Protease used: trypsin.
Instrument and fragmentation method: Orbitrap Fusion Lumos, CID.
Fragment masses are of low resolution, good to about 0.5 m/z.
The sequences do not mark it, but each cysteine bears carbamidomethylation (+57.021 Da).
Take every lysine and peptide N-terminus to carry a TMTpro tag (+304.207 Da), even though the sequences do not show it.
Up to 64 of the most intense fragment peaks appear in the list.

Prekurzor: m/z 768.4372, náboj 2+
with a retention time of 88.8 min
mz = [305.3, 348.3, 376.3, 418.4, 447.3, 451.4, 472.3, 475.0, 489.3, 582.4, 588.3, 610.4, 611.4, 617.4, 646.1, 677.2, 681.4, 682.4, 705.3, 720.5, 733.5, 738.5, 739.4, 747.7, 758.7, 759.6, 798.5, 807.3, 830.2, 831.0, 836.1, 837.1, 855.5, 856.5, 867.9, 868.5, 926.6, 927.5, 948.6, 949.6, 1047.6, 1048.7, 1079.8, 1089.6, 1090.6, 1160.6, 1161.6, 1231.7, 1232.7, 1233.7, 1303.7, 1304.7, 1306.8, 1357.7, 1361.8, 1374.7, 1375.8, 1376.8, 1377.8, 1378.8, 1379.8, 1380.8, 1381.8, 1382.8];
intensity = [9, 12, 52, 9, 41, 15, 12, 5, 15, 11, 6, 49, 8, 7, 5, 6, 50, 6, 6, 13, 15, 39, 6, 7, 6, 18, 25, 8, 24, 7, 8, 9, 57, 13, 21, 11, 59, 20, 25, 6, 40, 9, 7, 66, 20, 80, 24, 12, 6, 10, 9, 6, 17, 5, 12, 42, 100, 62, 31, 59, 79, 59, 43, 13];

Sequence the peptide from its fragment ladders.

Precursor m/z 768.4372, charge 2+, neutral mass 1534.860 Da.

y ions read from the C-terminal end; the starting point is water plus a proton (19.018):
y? 489.3: +470.3 = an unread stretch
y? 588.3: +99.0 = V
y? 798.5: +210.2 = a gap, perhaps L/I + P
y? 855.5: +57.0 = G
y? 926.6: +71.1 = A
y? 1089.6: +163.0 = Y
y? 1160.6: +71.0 = A
The whole peptide (MH+) lies 375.3 above the last y ion, matching A with the terminal +304.21

With a proton (1.007) as the starting point, the b ladder from the N-terminus reads:
b1 376.3: +375.3 = A with the terminal +304.21
b2 447.3: +71.0 = A
b3 610.4: +163.1 = Y
b4 681.4: +71.0 = A
b5 738.5: +57.1 = G
b7 948.6: +210.1 = a gap, perhaps L/I + P
b8 1047.6: +99.0 = V
b9 1233.7: +186.1 = W
b? 1361.8: +128.1 = a gap, perhaps Q, or A + G
Final b -> MH+ less water: 156.1 = R

From these steps alone: AAYAG(210.1 Da)VW(128.1 Da)R.

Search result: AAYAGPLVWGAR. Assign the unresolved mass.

PL accounts for the 210.1 gap (calc. 210.137).
GA accounts for the 128.1 gap (calc. 128.059).
Whole peptide: calculated 1534.858 Da, measured 1534.860.

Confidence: very strong
Ion assignments:
- 489.3: y4
- 588.3: y5
- 798.5: y7
- 855.5: y8
- 926.6: y9
- 1089.6: y10
- 1160.6: y11
- 376.3: b1
- 447.3: b2
- 610.4: b3
- 681.4: b4
- 738.5: b5
- 948.6: b7
- 1047.6: b8
- 1233.7: b9
- 1361.8: b11
- 472.3: y4-NH3
- 720.5: b5-H2O
- 348.3: a1
- 582.4: a3
- 759.6: precursor-H2O++
- 611.4: b3 isotope
- 682.4: b4 isotope
- 739.4: b5 isotope
- 856.5: y8 isotope
- 927.5: y9 isotope
- 949.6: b7 isotope
- 1048.7: b8 isotope
- 1090.6: y10 isotope
- 1161.6: y11 isotope